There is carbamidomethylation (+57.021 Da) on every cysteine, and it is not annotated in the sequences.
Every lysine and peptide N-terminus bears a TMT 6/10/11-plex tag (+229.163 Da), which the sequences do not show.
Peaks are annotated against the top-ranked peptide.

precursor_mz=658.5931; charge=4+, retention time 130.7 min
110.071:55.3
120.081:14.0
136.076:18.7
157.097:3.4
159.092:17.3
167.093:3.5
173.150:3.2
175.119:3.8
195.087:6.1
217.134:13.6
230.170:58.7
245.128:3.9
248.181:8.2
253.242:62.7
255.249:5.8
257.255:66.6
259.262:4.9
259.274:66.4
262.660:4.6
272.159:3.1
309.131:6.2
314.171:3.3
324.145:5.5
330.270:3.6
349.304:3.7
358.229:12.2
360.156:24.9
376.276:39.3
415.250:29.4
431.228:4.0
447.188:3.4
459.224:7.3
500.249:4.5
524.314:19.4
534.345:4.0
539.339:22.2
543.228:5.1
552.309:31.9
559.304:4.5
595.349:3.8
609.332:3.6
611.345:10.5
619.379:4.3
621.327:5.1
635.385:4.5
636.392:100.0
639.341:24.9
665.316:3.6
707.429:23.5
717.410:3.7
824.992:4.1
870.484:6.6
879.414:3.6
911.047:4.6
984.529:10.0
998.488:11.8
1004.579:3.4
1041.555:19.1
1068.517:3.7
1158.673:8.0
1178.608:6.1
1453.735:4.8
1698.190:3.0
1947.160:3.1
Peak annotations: immonium H 110.07, immonium F 120.08, immonium Y 136.08, immonium W 159.09, internal GH-CO 167.09, internal GH 195.09, internal PF-CO 217.13, tag ion 230.17, internal PF 245.13, internal HGN 309.13, internal DVV 314.17, internal WH 324.15, b(1) 358.23, internal PFD 360.16, y(1) 376.28, b(2) 415.25, internal SPFD 447.19, internal PFDV 459.22, a(3) 524.31, y(2) 539.34, b(3) 552.31, a(4) 611.35, b(4)-H2O 621.33, y(3) 636.39, b(4) 639.34, y(4) 707.43, y(5) 870.48, y(6) 984.53, b(7) 998.49, y(7) 1041.56, y(8) 1178.61, b(11) 1453.74
Peptide: QGHSPFDVVAWHGNYAPYK [near certain]
Modified residues: only the fixed ones | Molecular formula: C118[13C]8H177N29[15N]2O31 | Theoretical neutral mass: 2630.3436 Da | Mass error: -0.1 ppm | Cleavages seen: 13 of 18 | Precursor neutral mass: 2630.343 Da

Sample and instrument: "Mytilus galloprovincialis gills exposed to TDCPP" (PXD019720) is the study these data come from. Origin (species): Mytilus galloprovincialis. Sample conditions: run type: fraction series; material: gills; mixed conditions: control, solvent control (acetone) and TDCPP 10 µg/L at 7 and 28 days; extract: high pH reversed-phase peptide fraction; fraction: fraction 7. The enzyme used for digestion was trypsin. Run on LTQ Orbitrap Elite.